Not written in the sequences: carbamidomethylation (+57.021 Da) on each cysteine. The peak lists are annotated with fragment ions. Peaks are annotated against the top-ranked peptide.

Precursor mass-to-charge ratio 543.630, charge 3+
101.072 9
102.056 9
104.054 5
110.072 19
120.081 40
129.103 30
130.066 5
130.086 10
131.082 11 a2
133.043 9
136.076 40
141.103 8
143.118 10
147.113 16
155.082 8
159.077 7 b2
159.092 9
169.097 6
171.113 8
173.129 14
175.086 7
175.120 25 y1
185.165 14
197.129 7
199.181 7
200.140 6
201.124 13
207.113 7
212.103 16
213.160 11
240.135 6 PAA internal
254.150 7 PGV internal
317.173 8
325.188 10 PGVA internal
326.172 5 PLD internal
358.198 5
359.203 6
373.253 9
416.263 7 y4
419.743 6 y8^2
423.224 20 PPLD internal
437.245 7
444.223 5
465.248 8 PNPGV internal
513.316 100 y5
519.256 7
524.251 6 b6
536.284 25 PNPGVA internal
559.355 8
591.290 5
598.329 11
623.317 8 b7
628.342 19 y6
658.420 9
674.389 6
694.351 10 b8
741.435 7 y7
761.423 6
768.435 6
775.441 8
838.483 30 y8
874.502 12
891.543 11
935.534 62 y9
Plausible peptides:
- SAPNPGVAPPLDPAAVR: 0.99
Molecular formula: C72H117N21O22; Monoisotopic mass: 1627.8682 Da; Bonds covered: 10 of 16; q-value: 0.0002; Source protein: Uncharacterized protein (Tb03.3K10.370, Q57V56); Species: Trypanosoma brucei; Observed mass: 1627.868 Da

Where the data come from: The sample material stems from Trypanosoma brucei. Sample details: material: cells; time: bloodstream form. Protein digestion was performed with trypsin. Note that the instrument was Q Exactive. Fragment m/z values are singly charged equivalents where a charge could be assigned, and as recorded otherwise.